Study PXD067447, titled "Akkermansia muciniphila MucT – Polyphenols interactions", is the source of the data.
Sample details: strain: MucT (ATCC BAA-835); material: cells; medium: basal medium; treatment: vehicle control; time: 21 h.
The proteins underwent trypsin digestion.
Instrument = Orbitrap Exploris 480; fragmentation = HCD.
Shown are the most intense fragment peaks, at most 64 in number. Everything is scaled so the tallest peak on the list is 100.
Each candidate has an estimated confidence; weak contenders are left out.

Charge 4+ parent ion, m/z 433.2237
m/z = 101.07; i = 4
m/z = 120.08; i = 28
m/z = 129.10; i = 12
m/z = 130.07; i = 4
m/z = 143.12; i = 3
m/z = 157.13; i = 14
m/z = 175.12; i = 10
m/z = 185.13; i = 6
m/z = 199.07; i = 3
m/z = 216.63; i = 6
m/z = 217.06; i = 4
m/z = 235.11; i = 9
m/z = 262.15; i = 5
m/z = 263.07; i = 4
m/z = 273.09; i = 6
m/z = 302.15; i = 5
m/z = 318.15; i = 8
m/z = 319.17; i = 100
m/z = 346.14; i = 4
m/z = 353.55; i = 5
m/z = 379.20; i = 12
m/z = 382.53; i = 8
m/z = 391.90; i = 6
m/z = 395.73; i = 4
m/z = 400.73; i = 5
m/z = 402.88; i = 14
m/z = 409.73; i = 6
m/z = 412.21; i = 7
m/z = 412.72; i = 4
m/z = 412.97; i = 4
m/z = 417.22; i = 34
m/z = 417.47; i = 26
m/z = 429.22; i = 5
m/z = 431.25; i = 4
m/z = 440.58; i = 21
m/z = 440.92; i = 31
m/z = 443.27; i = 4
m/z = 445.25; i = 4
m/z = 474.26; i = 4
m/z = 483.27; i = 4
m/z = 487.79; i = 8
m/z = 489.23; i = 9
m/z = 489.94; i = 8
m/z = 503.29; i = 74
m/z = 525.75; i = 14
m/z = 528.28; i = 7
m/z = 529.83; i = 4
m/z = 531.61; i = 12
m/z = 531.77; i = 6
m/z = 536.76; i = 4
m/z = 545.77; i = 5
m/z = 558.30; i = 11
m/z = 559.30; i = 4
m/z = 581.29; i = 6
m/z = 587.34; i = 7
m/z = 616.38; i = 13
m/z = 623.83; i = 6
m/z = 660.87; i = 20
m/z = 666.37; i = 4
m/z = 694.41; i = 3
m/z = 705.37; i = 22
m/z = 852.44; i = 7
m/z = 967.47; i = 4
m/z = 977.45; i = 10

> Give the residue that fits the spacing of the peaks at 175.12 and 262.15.
The step is 87.03; serine (S) has residue mass 87.03 and matches it.

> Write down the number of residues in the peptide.
Residues: 15.

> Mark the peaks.
imm. F at 120.08, int. IA-CO at 157.13, y1 at 175.12, int. IA at 185.13, b2-CH4SO at 199.07, y4^2 at 216.63, y2 at 262.15, b2 at 263.07, y3-NH3 at 302.15, y3 at 319.17, b3-CH4SO at 346.14, y10^3 at 353.55, y11^3 at 391.90, precursor-CH4SO^4 at 417.22, precursor-CH4SO^4 isotope at 417.47, y12^3 at 440.92, int. RTGK at 443.27, y13^3 at 489.94, y5 at 503.29, y14^3 at 528.28, y10^2 at 529.83, y11^2 at 587.34, y6 at 616.38, y12^2 at 660.87

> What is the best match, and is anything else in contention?
M(ox)DFFDRTGKIAIGSR
Est. probability: 0.99

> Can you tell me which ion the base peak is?
Ion: y3. m/z: 319.17. Corresponds to the last 3 residues (GSR), charge 1+.